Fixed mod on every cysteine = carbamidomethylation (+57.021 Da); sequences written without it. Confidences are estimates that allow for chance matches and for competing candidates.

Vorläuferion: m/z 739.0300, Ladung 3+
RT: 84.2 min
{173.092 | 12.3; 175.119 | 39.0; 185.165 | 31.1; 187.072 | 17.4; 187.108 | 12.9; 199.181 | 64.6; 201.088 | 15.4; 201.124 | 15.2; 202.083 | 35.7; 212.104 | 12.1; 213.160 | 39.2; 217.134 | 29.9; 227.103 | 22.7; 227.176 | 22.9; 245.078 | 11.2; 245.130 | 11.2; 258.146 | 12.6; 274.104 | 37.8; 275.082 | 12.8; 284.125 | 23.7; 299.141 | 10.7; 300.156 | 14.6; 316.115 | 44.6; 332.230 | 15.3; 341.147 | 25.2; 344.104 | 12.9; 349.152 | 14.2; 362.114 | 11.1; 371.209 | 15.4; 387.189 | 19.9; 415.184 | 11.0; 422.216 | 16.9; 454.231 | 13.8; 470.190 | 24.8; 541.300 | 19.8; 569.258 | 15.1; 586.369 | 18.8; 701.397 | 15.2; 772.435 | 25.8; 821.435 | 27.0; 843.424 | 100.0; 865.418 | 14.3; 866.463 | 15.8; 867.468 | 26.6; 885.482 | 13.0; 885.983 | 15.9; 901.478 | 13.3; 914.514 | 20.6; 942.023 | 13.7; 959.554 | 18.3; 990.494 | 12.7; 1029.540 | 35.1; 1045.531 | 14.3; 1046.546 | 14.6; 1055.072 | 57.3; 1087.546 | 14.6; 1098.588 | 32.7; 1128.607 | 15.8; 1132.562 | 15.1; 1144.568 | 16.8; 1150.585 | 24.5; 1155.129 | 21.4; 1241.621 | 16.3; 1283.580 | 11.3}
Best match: EGIICNSISPGPFPNEEVQK
Chance of being right: 90%
Formula: C96H151N25O33S | Monoisotopic mass: 2214.0627 Da | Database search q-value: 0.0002 | Source protein: Oxidoreductase, short chain dehydrogenase/reductase family protein (HMPREF0397_1946, D5RFG1) | Residues: 199-218 | Taxon: Fusobacterium nucleatum | Neutral mass: 2214.068 Da
Annotated peaks:
{173.092 | 12.3 = ?; 175.119 | 39.0 = ?; 185.165 | 31.1 = ?; 187.072 | 17.4 = b2; 187.108 | 12.9 = ?; 199.181 | 64.6 = ?; 201.088 | 15.4 = ?; 201.124 | 15.2 = ?; 202.083 | 35.7 = ?; 212.104 | 12.1 = ?; 213.160 | 39.2 = ?; 217.134 | 29.9 = ?; 227.103 | 22.7 = ?; 227.176 | 22.9 = ?; 245.078 | 11.2 = ?; 245.130 | 11.2 = ?; 258.146 | 12.6 = y2-NH3; 274.104 | 37.8 = ?; 275.082 | 12.8 = ?; 284.125 | 23.7 = ?; 299.141 | 10.7 = ?; 300.156 | 14.6 = b3; 316.115 | 44.6 = ?; 332.230 | 15.3 = ?; 341.147 | 25.2 = ?; 344.104 | 12.9 = ?; 349.152 | 14.2 = ?; 362.114 | 11.1 = ?; 371.209 | 15.4 = ?; 387.189 | 19.9 = ?; 415.184 | 11.0 = ?; 422.216 | 16.9 = y7^2; 454.231 | 13.8 = ?; 470.190 | 24.8 = ?; 541.300 | 19.8 = ?; 569.258 | 15.1 = ?; 586.369 | 18.8 = ?; 701.397 | 15.2 = ?; 772.435 | 25.8 = ?; 821.435 | 27.0 = ?; 843.424 | 100.0 = y7; 865.418 | 14.3 = ?; 866.463 | 15.8 = ?; 867.468 | 26.6 = ?; 885.482 | 13.0 = ?; 885.983 | 15.9 = ?; 901.478 | 13.3 = ?; 914.514 | 20.6 = ?; 942.023 | 13.7 = ?; 959.554 | 18.3 = ?; 990.494 | 12.7 = y8; 1029.540 | 35.1 = ?; 1045.531 | 14.3 = ?; 1046.546 | 14.6 = ?; 1055.072 | 57.3 = ?; 1087.546 | 14.6 = y9; 1098.588 | 32.7 = ?; 1128.607 | 15.8 = ?; 1132.562 | 15.1 = ?; 1144.568 | 16.8 = y10; 1150.585 | 24.5 = ?; 1155.129 | 21.4 = ?; 1241.621 | 16.3 = y11; 1283.580 | 11.3 = ?}

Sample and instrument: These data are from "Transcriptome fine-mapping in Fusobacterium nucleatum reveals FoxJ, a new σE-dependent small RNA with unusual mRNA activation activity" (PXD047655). This sample is of Fusobacterium nucleatum subsp. nucleatum ATCC 23726 origin. The peptides come from proteins digested with trypsin. Measured on Orbitrap Fusion (HCD).